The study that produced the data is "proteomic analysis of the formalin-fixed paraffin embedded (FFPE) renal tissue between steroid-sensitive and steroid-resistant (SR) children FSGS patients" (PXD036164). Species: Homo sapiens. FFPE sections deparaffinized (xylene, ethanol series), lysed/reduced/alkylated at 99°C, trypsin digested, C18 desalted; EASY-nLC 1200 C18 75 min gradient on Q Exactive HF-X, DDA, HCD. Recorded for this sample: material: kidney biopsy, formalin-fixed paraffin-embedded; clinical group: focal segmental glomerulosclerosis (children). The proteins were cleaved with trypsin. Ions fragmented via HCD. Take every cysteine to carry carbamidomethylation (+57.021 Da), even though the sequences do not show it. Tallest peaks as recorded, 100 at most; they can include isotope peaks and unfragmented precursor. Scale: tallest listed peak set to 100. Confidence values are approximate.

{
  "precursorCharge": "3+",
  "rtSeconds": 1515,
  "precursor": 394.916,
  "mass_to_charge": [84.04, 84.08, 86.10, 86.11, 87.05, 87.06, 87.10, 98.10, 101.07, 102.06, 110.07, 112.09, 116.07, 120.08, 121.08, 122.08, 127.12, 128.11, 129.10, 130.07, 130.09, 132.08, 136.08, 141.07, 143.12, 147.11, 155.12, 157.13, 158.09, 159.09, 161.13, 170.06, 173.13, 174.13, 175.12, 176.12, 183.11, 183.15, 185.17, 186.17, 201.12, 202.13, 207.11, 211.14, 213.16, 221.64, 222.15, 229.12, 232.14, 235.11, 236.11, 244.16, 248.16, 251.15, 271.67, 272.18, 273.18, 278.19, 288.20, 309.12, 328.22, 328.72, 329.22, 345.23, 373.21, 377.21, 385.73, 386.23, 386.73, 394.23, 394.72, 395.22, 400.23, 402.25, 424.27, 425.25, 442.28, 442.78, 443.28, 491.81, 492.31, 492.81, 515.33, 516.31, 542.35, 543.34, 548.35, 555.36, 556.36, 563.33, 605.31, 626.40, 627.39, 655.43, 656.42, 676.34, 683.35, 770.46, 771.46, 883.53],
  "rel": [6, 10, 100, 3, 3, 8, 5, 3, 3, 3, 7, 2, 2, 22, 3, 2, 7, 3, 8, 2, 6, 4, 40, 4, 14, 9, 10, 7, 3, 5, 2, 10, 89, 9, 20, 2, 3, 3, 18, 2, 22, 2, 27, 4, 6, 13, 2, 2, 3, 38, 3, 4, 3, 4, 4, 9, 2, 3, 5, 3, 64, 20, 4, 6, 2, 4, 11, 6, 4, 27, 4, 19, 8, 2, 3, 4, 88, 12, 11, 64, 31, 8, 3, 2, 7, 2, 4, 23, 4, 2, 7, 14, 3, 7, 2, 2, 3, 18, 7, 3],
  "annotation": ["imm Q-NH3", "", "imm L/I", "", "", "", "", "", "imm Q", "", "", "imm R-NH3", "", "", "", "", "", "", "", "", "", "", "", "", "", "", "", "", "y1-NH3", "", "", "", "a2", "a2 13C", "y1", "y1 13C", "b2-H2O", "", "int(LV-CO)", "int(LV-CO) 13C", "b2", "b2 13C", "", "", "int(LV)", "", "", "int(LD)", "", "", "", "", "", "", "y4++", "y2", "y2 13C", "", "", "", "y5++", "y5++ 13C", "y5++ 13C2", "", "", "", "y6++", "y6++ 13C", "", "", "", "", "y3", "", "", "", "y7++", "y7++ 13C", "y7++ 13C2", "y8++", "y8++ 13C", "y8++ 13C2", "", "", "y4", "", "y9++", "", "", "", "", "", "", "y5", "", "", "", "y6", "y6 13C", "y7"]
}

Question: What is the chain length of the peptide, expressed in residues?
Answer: 10 residues long.

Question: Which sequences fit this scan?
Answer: SLVLDLK(me)QPR [90%]

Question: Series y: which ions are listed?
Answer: y1, y2, y3, y4, y5, y6, y7, y8 and y9.

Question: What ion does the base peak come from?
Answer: Identity of m/z 86.10: imm L/I - the immonium ion of leucine or isoleucine.

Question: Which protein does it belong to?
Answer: Alpha-methylacyl-CoA racemase (AMACR, Q9UHK6), residues 52 to 61.

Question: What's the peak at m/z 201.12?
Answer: m/z 201.12 is b2: the first 2 residues (SL), charge 1+.